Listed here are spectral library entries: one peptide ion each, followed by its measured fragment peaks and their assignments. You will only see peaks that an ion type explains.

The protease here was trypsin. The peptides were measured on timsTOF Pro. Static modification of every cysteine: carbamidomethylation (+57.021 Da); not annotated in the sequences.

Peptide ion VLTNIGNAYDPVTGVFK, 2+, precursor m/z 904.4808
294.18: 10 (y2)
314.20: 6 (b3)
329.18: 8 (int(LTN))
400.25: 4 (a4)
410.24: 18 (b4-H2O)
411.22: 7 (b4-NH3)
428.25: 36 (b4)
442.26: 17 (int(LTNI))
450.27: 12 (y4)
513.34: 34 (a5)
523.32: 4 (b5-H2O)
524.31: 10 (b5-NH3)
541.33: 66 (b5)
551.32: 27 (y5)
570.36: 4 (a6)
598.35: 12 (b6)
695.37: 11 (b7-NH3)
712.39: 6 (b7)
747.44: 75 (y7)
766.41: 18 (b8-NH3)
783.43: 30 (b8)
854.94: 4 (y16²⁺)
862.46: 47 (y8)
929.47: 6 (b9-NH3)
1025.53: 71 (y9)
1061.52: 10 (b10)
1096.56: 34 (y10)
1210.61: 24 (y11)
1267.63: 100 (y12)
1380.71: 29 (y13)
1477.73: 4 (y14-NH3)
1494.76: 18 (y14)
1514.78: 5 (b15)
1578.77: 15 (y15-NH3)
1595.80: 47 (y15)
1690.86: 6 (y16-H2O)
1807.95: 78 (precursor)
Conf.: 0.99

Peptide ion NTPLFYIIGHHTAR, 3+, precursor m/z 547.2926
275.12: 3 (int(HH))
283.14: 13 (int(FY-CO))
310.15: 4 (int(HTA))
311.14: 5 (int(FY))
311.16: 3 (y5²⁺)
312.19: 3 (int(TPL))
347.20: 5 (y3)
358.21: 6 (int(PLF))
424.22: 5 (int(LFY))
443.75: 4 (y8-H2O²⁺)
484.26: 12 (y4)
521.27: 7 (int(PLFY))
621.32: 22 (y5)
660.32: 4 (y6-H2O)
664.37: 7 (y11²⁺)
678.34: 60 (y6)
791.43: 100 (y7)
887.50: 3 (y8-NH3)
904.50: 8 (y8)
1067.57: 36 (y9)
1214.64: 36 (y10)
Conf.: 0.99

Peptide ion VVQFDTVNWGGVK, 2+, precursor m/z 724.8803
327.20: 8 (b3)
360.23: 11 (y4)
430.19: 8 (int(DTVN))
474.27: 5 (b4)
546.30: 32 (y5)
616.81: 53 (y11-H2O²⁺)
643.32: 11 (y6-NH3)
660.34: 80 (y6)
759.41: 44 (y7)
842.45: 4 (y8-H2O)
860.46: 52 (y8)
975.48: 76 (y9)
1122.55: 100 (y10)
1232.60: 100 (y11-H2O)
1233.59: 17 (y11-NH3)
1250.61: 61 (y11)
Conf.: 0.99

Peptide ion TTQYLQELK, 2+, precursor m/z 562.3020
313.15: 9 (b3-H2O)
353.18: 9 (int(LQE-H2O))
371.19: 21 (int(LQE))
389.23: 16 (y3)
405.21: 39 (int(QYL))
484.28: 10 (int(LQEL))
494.22: 15 (b4)
499.28: 30 (y4-H2O)
500.27: 41 (y4-NH3)
517.29: 28 (y4)
534.25: 25 (int(YLQE))
630.38: 56 (y5)
793.44: 100 (y6)
903.48: 60 (y7-H2O)
921.51: 50 (y7)
1022.54: 9 (y8)
Conf.: 0.99